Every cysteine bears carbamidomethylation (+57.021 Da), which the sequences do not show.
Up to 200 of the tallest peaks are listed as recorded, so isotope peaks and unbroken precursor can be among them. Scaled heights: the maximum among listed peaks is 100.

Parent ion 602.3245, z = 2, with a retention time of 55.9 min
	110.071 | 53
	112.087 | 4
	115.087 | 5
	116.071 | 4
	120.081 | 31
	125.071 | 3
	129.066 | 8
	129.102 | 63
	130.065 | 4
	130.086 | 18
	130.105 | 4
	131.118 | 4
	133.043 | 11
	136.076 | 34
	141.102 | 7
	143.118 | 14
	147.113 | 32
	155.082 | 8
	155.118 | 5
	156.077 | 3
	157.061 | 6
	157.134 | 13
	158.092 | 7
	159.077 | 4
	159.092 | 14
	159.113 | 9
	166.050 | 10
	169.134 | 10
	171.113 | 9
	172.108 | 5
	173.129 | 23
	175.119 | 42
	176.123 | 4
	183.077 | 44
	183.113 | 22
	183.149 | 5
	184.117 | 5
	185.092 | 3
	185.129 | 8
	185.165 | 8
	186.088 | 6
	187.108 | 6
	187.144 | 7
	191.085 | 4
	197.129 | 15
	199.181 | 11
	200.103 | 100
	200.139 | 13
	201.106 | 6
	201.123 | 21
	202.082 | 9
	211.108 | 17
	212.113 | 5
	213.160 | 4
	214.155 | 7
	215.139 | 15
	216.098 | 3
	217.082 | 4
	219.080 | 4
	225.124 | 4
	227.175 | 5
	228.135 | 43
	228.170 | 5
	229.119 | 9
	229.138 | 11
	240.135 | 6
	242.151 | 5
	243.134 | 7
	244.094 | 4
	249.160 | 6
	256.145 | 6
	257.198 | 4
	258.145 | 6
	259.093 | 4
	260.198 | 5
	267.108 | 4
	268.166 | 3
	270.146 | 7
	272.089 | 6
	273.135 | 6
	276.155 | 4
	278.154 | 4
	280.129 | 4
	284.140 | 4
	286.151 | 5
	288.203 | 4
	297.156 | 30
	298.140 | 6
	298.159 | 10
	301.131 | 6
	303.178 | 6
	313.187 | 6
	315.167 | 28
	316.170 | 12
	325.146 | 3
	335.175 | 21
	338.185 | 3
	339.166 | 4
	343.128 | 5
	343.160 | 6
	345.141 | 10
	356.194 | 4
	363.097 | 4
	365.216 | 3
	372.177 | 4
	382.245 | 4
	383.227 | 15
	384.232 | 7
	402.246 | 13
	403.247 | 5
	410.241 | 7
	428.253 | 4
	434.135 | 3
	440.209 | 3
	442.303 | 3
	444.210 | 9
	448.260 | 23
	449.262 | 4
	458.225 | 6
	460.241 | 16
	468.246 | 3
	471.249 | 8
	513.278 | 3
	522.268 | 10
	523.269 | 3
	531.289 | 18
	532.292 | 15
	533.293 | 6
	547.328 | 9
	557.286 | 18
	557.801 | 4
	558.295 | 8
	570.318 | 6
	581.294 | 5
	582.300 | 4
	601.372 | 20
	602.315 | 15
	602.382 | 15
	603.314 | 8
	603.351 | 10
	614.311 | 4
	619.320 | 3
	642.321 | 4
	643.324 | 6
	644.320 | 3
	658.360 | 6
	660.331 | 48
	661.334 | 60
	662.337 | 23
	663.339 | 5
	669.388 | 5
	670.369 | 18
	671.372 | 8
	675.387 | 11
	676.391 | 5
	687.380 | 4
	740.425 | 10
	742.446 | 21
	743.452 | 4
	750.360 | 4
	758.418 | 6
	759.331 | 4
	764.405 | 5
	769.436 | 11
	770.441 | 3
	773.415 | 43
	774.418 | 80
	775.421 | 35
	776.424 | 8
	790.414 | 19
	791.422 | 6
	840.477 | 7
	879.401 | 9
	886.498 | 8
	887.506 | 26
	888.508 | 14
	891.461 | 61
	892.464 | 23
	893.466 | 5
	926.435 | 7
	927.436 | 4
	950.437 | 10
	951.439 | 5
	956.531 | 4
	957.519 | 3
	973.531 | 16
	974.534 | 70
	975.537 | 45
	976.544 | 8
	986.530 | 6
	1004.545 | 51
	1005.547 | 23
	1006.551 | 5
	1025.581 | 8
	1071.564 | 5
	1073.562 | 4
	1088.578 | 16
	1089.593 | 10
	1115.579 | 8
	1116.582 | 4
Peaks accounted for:
129.102 → y1-H2O
130.086 → y1-NH3
130.105 → y1-H2O M+1
147.113 → y1
172.108 → a2
183.077 → b2-NH3
200.103 → b2
201.106 → b2 M+1
278.154 → y2
313.187 → b3
335.175 → y3
343.160 → internal DQV
345.141 → internal TDQ
444.210 → internal TDQV
448.260 → y4
449.262 → y4 M+1
458.225 → internal QITD
547.328 → y5
557.801 → y10-H2O^2
658.360 → y6-NH3
675.387 → y6
676.391 → y6 M+1
790.414 → y7
791.422 → y7 M+1
891.461 → y8
892.464 → y8 M+1
893.466 → y8 M+2
986.530 → y9-H2O
1004.545 → y9
1005.547 → y9 M+1
1006.551 → y9 M+2
1115.579 → y10-NH3
1116.582 → y10-NH3 M+1
Best candidate: AQITDQVLGMK (very high, 99%)
Mods: none
Molecular formula: C51H90N14O17S
Intensity explained: 25%
Bond coverage: 9 of 10
Measured neutral mass: 1202.634 Da

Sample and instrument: Digestion: trypsin. The instrument was Orbitrap Exploris 480, and the fragmentation method was HCD.